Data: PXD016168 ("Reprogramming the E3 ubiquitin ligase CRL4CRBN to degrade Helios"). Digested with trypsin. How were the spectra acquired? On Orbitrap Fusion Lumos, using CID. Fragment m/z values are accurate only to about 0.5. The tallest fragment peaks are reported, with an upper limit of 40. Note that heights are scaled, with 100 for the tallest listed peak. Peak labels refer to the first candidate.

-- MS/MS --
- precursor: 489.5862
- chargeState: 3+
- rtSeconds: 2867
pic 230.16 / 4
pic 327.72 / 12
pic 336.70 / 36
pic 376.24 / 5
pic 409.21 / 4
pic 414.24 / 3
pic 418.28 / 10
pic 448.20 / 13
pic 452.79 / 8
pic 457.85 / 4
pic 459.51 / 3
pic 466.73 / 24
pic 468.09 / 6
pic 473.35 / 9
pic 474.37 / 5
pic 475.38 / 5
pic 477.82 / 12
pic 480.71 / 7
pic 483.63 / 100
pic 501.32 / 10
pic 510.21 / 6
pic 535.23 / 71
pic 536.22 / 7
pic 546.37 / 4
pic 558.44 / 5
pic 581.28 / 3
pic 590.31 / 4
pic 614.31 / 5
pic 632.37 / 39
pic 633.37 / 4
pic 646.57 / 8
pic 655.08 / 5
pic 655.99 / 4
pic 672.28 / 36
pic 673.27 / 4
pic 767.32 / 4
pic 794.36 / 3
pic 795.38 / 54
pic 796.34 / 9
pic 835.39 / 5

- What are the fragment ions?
  - 448.20: y3 +C(cam)LR
- 535.23: y4 +S
- 672.28: y5 +H
- 336.70: y5++
- 835.39: y6 +Y
- 418.28: y6++
- 414.24: b2 +(tmt)-LA
- 501.32: b3 +S
- 632.37: b4 +M
- 795.38: b5 +Y
- 466.73: b6++ +H
- 510.21: b7++ +S
- 590.31: b8++ +C(cam)
- 327.72: y5-H2O++
- 409.21: y6-H2O++
- 614.31: b4-H2O
- 581.28: b8-H2O++
- 473.35: a3
- 536.22: y4 13C
- 633.37: b4 13C
- 673.27: y5 13C
- 796.34: b5 13C

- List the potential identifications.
  (tmt)-LASMYHSC(cam)LR
Certainty: very high, 99%

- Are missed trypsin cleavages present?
  No, none.

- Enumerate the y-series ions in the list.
  y3, y4, y5 and y6.